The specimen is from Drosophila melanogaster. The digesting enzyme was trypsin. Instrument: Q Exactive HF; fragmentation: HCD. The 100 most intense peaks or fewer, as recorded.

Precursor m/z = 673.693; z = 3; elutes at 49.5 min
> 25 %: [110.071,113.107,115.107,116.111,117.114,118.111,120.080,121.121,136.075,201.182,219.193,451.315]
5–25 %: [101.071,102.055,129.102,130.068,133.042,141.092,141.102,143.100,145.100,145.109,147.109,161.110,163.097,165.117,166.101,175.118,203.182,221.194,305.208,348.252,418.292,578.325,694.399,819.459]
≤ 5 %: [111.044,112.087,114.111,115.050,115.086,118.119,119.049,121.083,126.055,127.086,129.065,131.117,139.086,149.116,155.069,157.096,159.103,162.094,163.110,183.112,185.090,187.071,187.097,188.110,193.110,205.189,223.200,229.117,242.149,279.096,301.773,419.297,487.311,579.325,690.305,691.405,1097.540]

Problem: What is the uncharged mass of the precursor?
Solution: 2018.057 Da, obtained as 3 × (m/z − 1.00728).

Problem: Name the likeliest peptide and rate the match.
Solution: {"(itraq8)-LC(cam)LQYDVEGGEK(itraq8)": "99%"}

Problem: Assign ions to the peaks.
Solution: [(117.114, "tag reporter"), (118.111, "tag reporter"), (116.111, "tag reporter"), (115.107, "tag reporter"), (113.107, "tag reporter"), (121.121, "tag reporter"), (136.075, "immonium Y"), (451.315, "y1"), (418.292, "b1"), (101.071, "immonium Q"), (305.208, "cleaved tag"), (102.055, "immonium E"), (133.042, "immonium C(cam)"), (694.399, "y4"), (578.325, "b2"), (819.459, "b4"), (114.111, "tag reporter"), (419.297, "b1 iso1"), (1097.540, "b6"), (118.119, "tag reporter"), (691.405, "b3"), (579.325, "b2 iso1")]

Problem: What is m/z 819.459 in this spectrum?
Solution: The peak at m/z 819.459 belongs to b4, i.e. the first 4 residues (LCLQ), charge 1+.

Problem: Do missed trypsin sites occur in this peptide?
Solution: No missed sites.